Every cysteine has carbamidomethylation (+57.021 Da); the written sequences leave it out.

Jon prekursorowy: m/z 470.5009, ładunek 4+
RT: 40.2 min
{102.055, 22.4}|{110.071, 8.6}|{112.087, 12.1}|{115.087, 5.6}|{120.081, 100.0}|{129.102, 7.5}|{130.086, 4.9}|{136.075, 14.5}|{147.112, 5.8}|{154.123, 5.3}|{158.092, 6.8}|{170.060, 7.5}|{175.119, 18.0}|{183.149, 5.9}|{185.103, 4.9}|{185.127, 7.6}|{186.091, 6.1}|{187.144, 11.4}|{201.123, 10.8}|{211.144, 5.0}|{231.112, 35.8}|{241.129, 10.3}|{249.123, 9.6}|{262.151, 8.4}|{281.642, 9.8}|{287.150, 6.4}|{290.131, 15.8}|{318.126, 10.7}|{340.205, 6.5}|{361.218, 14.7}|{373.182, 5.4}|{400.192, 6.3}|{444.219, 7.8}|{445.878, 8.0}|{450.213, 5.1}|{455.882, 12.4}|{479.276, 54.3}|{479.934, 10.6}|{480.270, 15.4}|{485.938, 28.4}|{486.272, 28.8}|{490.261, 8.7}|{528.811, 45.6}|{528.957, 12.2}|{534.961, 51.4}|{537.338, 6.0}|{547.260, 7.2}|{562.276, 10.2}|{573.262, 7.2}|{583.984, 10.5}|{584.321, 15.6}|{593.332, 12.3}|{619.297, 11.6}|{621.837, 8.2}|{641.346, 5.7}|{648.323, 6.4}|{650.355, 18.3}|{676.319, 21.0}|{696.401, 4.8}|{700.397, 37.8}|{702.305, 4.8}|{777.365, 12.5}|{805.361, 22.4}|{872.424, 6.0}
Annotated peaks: y1 +R 175.119, y2 +S 262.151, y3 +V 361.218, y4 +E 490.261, y6 +PL 700.397, y8 2+ +TR 479.276, y9 2+ +V 528.811, y10 2+ +E 593.332, y11 2+ +G 621.837, y12 2+ +G 650.355, y13 3+ +R 485.938, y14 3+ +F 534.961, y15 3+ +F 583.984, y1-NH3 158.092, y10-H2O 2+ 584.321, y12-H2O 2+ 641.346, b4-H2O 562.276, b4-H2O 2+ 281.642, b5-H2O 619.297, b6-H2O 676.319, b7-H2O 805.361, a1 102.055, a2 249.123, int(PL-CO) 183.149, int(VT) 201.123, int(PL) 211.144, int(RGGE) 400.192, imm. R-NH3 112.087, imm. F 120.081, y13 3+ isotope 486.272
Interpretation: EFFRGGEVTRPLEVSR
Probability: 99%
PTMs: none; Elemental formula: C83H131N25O25; Error: -0.2 ppm; Explained intensity: 67%; Species: Homo sapiens; Neutral mass: 1877.974 Da; Stretches of unproven order: T9-R10, P11-L12

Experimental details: The sample was taken from Homo sapiens. Conditions of this sample: strain: HEK293; material: cells; extract: total proteome; method: SILAC labelling; fraction: 01. The protease here was trypsin. Precursor fragmentation: HCD.